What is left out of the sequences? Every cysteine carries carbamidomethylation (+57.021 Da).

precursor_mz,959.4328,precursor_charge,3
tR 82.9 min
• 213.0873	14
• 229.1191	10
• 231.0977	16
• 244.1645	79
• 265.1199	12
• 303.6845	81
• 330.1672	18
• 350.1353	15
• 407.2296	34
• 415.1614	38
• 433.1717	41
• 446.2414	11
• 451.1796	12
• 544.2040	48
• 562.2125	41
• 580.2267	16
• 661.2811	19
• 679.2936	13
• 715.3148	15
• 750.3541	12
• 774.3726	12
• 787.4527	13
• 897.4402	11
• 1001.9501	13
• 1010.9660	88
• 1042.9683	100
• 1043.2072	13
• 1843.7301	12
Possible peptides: {"EGYTEVIPPYMVNHDSM[+15.9949]FGTGQYPK": "65%", "EGYTEVIPPYM[+15.9949]VNHDSMFGTGQYPK": "25%"}
Species: Streptococcus mutans
Annotated peaks (top candidate): 213.0873 -> internal TE-H2O, 229.1191 -> internal EV, 231.0977 -> internal TE, 244.1645 -> y_2+, 265.1199 -> internal YT, 330.1672 -> internal TEV, 350.1353 -> b_3+, 407.2296 -> y_3+, 433.1717 -> b_4-H2O+, 451.1796 -> b_4+, 562.2125 -> b_5-H2O+, 580.2267 -> b_5+, 661.2811 -> b_6-H2O+, 679.2936 -> b_6+, 774.3726 -> b_7-H2O+, 897.4402 -> y_8+, 1010.9660 -> y_18-CH4SO++, 1042.9683 -> y_18++

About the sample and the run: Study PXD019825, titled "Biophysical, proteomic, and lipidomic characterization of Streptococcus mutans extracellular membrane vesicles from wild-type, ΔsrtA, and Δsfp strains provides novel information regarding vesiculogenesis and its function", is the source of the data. The sample material stems from Streptococcus mutans serotype C. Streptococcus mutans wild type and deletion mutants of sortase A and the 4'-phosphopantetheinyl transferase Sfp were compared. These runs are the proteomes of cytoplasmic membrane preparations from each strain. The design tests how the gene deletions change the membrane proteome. The sample: material: cytoplasmic membrane; medium: Terleckyj defined medium; genotype: wild type. Protein digestion was performed with trypsin. Acquisition was done on Q Exactive HF.